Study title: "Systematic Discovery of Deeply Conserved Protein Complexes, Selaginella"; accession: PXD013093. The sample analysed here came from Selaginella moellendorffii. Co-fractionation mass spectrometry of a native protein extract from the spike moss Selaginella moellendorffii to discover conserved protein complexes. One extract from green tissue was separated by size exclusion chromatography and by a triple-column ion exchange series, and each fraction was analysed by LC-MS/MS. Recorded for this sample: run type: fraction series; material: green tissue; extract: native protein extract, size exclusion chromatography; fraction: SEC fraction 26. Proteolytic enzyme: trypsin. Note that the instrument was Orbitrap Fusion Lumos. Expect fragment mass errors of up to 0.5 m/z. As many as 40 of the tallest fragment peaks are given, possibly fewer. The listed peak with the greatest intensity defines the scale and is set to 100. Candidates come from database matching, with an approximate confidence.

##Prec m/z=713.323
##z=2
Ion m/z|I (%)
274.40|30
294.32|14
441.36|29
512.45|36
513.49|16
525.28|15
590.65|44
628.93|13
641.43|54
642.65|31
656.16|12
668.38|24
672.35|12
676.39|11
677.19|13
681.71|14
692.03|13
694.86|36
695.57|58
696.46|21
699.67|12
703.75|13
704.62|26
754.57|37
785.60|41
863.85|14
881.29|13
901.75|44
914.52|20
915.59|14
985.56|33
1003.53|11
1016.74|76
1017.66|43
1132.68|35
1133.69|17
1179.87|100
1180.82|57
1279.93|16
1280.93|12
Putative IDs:
1) DMYDFLEAFFK 0.99
Molecular formula: C69H92N12O19S
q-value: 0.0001
Neutral mass: 1424.631 Da
Annotation: y2+ at 294.32, y3+ at 441.36, y4+ at 512.45, y4+ M+1 at 513.49, b4+ at 525.28, y9++ at 590.65, y5+ at 641.43, y10++ at 656.16, b5+ at 672.35, parent-H2O++ at 704.62, y6+ at 754.57, b6+ at 785.60, y7+ at 901.75, b7+ at 914.52, b7+ M+1 at 915.59, b8+ at 985.56, y8+ at 1016.74, y8+ M+1 at 1017.66, b9+ at 1132.68, b9+ M+1 at 1133.69, y9+ at 1179.87, y9+ M+1 at 1180.82